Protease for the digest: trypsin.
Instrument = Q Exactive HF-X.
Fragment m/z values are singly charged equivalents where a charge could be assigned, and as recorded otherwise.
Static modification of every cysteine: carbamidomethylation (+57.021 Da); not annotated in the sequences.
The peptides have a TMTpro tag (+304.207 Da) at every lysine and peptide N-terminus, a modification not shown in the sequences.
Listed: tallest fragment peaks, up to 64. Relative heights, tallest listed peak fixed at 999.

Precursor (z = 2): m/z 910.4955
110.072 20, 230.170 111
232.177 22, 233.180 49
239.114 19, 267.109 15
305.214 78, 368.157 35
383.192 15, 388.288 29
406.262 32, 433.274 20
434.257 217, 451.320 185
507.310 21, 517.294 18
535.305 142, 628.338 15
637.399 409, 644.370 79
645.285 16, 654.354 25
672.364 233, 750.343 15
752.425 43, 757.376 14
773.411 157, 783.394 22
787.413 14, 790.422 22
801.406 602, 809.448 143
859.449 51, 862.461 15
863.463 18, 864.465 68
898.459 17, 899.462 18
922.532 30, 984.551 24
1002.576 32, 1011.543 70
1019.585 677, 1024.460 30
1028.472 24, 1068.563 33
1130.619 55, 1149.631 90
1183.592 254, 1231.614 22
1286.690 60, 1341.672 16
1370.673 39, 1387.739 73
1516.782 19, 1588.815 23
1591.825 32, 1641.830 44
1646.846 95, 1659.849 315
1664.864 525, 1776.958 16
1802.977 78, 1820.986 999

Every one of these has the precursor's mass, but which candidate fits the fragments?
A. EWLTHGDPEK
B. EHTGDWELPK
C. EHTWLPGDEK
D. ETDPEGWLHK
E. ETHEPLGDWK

E; ETHEPLGDWK. Matched b and y ions per candidate: 2 for A, 3 for B, 5 for C, 3 for D and 14 for E.

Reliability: 99%
Fragment ions: imm. H at 110.072, internal TH at 239.114, internal HE at 267.109, intact tag at 305.214, internal THE at 368.157, internal PLGD at 383.192, a1 at 406.262, b1 at 434.257, y1 at 451.320, a2 at 507.310, b2-H2O at 517.294, b2 at 535.305, y2 at 637.399, a3 at 644.370, b3-H2O at 654.354, b3 at 672.364, y3 at 752.425, a4 at 773.411, b4-H2O at 783.394, b4 at 801.406, y4 at 809.448, b5 at 898.459, b5 isotope at 899.462, y5 at 922.532, b6 at 1011.543, y6 at 1019.585, b7 at 1068.563, y7-H2O at 1130.619, b8 at 1183.592